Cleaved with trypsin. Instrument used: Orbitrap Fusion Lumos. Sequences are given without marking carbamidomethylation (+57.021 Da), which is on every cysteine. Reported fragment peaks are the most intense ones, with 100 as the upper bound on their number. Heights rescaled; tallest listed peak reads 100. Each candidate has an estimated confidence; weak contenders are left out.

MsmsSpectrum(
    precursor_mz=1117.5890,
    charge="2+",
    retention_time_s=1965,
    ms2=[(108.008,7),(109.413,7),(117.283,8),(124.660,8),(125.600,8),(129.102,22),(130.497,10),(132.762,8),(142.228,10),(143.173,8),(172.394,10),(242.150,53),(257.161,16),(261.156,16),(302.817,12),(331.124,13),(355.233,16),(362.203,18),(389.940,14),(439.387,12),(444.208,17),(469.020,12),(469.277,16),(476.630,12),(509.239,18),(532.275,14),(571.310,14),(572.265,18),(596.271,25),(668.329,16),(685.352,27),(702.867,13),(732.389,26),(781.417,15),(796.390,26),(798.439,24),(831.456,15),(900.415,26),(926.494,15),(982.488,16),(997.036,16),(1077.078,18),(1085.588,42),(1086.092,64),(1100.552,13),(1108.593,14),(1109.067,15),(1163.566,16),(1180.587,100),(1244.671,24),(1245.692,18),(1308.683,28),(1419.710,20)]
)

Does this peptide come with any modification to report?
Yes; oxidation on M18.

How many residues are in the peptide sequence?
21 residues in total.

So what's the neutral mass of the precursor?
It is 2233.163 Da, since (m/z − 1.00728) × 2 gives that value.

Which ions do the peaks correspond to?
[(261.16, "y2"), (362.20, "y3"), (509.24, "y4"), (596.27, "y5"), (796.39, "y7"), (982.49, "y9"), (1180.59, "y11"), (1308.68, "y12"), (242.15, "b3"), (355.23, "b4"), (469.28, "b5"), (685.35, "b7"), (798.44, "b8"), (926.49, "b9"), (129.10, "y1-18"), (532.28, "y5-64"), (732.39, "y7-64"), (831.46, "y8-64"), (1163.57, "y11-17"), (1419.71, "y13-17"), (668.33, "b7-17"), (1085.59, "precursor-64^2+"), (1108.59, "precursor-18^2+"), (1109.07, "precursor-17^2+"), (257.16, "internal QK"), (331.12, "internal NSE"), (444.21, "internal INSE"), (1086.09, "precursor-64^2+ 13C")]

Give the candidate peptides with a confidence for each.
{"AGIINSELQKPTSVSLSM(ox)TNK": "confident"}

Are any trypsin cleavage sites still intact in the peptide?
Zero.

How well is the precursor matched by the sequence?
Calculated m/z: 1117.5885; error: +0.5 ppm.

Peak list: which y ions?
y2, y3, y4, y5, y7, y9, y11 and y12.